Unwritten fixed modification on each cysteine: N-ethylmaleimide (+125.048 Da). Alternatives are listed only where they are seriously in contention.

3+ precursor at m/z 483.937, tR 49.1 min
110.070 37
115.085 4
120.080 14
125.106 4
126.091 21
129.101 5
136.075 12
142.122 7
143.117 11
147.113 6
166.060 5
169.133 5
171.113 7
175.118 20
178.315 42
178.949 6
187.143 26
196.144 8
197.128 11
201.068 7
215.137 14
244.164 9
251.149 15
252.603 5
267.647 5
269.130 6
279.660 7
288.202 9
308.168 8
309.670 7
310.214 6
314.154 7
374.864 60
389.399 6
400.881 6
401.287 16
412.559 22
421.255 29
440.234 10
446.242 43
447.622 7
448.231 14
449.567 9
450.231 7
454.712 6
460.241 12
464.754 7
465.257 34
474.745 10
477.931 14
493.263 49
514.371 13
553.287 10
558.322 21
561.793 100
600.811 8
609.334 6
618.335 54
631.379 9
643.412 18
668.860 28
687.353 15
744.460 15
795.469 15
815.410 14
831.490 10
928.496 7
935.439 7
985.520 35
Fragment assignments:
y1 +R	175.118
y3 +FV	421.255
y4 +H	558.322
y4²⁺	279.660
y5 +Q[Deamidated]	687.353
y6 +Q	815.410
y7 +L	928.496
y7²⁺	464.754
y8 +G	985.520
y8²⁺	493.263
y9²⁺ +H	561.793
y9³⁺	374.864
y10²⁺ +L	618.335
y10³⁺	412.559
y11²⁺ +T	668.860
y11³⁺	446.242
b2 +LT	215.137
y9-NH3²⁺	553.287
b2-H2O	197.128
b3-H2O	310.214
a2	187.143
parent-H2O³⁺	477.931
internal GL-CO	143.117
internal GL	171.113
internal LH	251.149
imm(H)	110.070
imm(F)	120.080
Leading candidate: LTLHGLQQ[Deamidated]HFVR
ID confidence: 0.95
PTMs: deamidation on Q8; Elemental formula: C66H104N20O17; Monoisotopic mass: 1448.7888 Da; Matched intensity: 61%; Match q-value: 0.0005

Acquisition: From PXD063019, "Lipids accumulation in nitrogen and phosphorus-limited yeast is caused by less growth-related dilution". Species listed for the study: Yarrowia lipolytica and Rhodotorula toruloides. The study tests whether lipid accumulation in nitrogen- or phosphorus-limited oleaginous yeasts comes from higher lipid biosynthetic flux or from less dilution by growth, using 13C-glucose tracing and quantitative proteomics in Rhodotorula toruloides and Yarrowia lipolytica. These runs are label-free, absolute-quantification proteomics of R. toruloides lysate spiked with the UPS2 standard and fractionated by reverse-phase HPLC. Recorded for this sample: strain: IFO0880; material: cells; method: label-free data-dependent acquisition, Orbitrap Fusion Lumos. The proteins had been digested by trypsin. Fragmentation was carried out by HCD.